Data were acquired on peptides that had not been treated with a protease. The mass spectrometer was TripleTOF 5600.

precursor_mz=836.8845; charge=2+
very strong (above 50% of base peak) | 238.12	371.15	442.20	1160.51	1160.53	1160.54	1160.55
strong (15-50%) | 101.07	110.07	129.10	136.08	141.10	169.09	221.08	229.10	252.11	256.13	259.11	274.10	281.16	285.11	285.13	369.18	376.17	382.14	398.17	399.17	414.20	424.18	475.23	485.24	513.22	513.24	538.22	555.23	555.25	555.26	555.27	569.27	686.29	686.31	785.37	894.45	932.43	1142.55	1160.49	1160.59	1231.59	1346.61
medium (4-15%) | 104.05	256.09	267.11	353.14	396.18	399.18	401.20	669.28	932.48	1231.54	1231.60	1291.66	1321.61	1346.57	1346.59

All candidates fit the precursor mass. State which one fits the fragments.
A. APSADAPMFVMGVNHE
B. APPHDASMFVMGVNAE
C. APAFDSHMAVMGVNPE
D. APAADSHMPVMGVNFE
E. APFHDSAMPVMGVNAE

APSADAPMFVMGVNHE (A).

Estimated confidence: 99%
Fragment assignments:
y2: 285.11
y3: 399.17
y5: 555.25
y6: 686.29
y7: 785.37
y8: 932.43
y10: 1160.53
y11: 1231.54
y12: 1346.59
b2: 169.09
b3: 256.13
b5: 442.20
b6: 513.22
y2-H2O: 267.11
y3-NH3: 382.14
y5-NH3: 538.22
y6-NH3: 669.28
y10-H2O: 1142.55
b3-H2O: 238.12
b5-H2O: 424.18
a2: 141.10
a5: 414.20
a6: 485.24
internal PSAD: 371.15
internal PMF: 376.17
internal PMFV: 475.23
imm. M: 104.05
imm. H: 110.07